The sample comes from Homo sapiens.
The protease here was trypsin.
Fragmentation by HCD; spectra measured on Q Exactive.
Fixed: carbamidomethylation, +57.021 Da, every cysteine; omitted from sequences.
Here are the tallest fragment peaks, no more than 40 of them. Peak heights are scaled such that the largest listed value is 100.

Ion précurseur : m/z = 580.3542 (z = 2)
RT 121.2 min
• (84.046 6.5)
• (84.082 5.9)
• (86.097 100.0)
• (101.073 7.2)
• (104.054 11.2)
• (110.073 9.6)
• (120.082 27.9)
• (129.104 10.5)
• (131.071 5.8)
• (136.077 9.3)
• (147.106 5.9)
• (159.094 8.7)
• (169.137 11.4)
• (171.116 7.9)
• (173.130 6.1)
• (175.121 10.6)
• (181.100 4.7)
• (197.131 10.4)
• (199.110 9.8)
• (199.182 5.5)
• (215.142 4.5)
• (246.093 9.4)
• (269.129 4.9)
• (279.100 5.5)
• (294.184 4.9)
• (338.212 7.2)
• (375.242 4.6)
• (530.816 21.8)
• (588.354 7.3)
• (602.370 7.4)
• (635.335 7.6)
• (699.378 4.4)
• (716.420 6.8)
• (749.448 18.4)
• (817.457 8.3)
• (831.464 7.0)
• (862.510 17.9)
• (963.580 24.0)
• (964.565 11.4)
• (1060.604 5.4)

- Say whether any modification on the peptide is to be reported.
  No, nothing to report.

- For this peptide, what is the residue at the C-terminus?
  Arginine (R).

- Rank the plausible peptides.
  VPTLFNLLSR (secure)

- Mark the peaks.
  175.12 is y1 | 375.24 is y3 | 602.37 is y5 | 749.45 is y6 | 862.51 is y7 | 963.58 is y8 | 1060.60 is y9 | 530.82 is y9++ | 197.13 is b2 | 169.14 is a2 | 171.12 is internal PT-CO | 181.10 is internal PT-H2O | 199.11 is internal PT | 215.14 is internal TL | 86.10 is immonium L/I | 120.08 is immonium F

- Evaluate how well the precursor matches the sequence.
  The calculated m/z comes out at 580.3453, for an error of +15.3 ppm.